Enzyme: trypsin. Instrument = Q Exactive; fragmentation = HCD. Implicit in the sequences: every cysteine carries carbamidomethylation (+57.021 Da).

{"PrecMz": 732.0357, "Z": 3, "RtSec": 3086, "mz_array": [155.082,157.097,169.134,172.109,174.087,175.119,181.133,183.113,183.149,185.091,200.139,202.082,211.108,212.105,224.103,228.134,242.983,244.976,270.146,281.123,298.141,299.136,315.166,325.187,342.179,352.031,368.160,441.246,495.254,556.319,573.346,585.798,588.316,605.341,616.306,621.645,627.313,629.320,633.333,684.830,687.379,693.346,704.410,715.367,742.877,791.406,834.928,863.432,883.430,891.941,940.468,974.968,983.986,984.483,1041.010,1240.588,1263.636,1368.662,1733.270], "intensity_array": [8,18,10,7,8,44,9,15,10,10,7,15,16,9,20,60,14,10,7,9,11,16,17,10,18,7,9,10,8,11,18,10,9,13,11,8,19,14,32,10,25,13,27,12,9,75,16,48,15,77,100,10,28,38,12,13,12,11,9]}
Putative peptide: INSPGGSPVQSGYVYDEIRR (confident, 99%)
Mods: none | Elemental formula: C95H148N28O32 | Calculated mass: 2193.0814 Da | Mass error: +1.7 ppm | Bond coverage: 13 of 19 | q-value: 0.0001 | Measured neutral mass: 2193.085 Da
Explained peaks:
  155.08 internal PG
  157.10 internal SP-CO
  174.09 internal NS-CO
  175.12 y1
  185.09 internal SP
  200.14 a2
  202.08 internal NS
  211.11 b2-NH3
  212.11 internal PGG
  228.13 b2
  281.12 internal NSP-H2O
  298.14 b3-NH3
  299.14 internal NSP
  315.17 b3
  325.19 internal PVQ
  495.25 internal PGGSPV
  556.32 y4-NH3
  573.35 y4
  585.80 y9^2
  627.31 y17^3
  629.32 y10^2
  684.83 y11-NH3^2
  693.35 y11^2
  742.88 y12^2
  791.41 y13^2
  834.93 y14^2
  863.43 y15^2
  883.43 y16-NH3^2
  891.94 y16^2
  940.47 y17^2
  983.99 y18^2
  984.48 y18^2 M+1
  1041.01 y19^2
  1240.59 y10-NH3
  1368.66 y11-NH3